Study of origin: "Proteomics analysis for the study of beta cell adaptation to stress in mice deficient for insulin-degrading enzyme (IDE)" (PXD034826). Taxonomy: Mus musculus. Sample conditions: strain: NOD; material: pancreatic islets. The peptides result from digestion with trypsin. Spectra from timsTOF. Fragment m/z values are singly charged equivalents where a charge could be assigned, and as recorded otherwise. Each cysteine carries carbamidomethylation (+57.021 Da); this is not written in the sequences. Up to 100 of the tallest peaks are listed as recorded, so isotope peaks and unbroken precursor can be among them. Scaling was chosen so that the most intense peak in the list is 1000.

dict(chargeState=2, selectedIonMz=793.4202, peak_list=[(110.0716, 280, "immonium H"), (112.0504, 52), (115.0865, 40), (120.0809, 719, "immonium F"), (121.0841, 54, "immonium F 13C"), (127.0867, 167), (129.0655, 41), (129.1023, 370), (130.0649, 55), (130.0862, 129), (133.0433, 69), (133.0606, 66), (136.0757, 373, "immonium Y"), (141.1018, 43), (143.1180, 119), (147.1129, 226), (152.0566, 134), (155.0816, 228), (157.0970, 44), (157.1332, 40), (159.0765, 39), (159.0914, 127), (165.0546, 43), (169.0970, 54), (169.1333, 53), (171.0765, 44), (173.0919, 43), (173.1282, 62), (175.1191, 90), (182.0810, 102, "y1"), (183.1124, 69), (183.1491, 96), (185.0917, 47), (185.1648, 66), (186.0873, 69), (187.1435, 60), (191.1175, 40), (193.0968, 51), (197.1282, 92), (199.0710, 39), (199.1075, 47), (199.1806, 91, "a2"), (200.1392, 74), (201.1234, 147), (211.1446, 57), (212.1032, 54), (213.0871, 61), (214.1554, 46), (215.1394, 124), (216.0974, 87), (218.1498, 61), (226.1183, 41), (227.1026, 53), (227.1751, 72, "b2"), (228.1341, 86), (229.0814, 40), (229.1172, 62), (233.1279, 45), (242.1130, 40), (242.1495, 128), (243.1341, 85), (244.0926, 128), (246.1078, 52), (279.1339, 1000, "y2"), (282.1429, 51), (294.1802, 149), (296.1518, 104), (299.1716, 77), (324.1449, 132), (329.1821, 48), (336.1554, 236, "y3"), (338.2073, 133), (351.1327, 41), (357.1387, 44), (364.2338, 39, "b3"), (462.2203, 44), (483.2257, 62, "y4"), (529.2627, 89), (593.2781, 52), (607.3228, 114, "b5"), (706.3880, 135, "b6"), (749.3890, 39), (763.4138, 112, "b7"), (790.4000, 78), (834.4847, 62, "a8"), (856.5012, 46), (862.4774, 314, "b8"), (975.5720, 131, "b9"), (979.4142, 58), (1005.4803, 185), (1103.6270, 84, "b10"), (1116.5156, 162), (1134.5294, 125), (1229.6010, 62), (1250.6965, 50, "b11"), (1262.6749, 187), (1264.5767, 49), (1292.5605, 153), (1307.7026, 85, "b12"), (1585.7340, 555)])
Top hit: LLHDQVGVIQFGPY
Posterior probability: 0.99
Other possibilities: none
Modifications: none | Calculated monoisotopic mass: 1584.8300 Da | Explained intensity: 36% | Bond coverage: 11 of 13 | Observed mass: 1584.826 Da | Specificity: one end was not made by the enzyme | Residues the ladder does not order: D4-Q5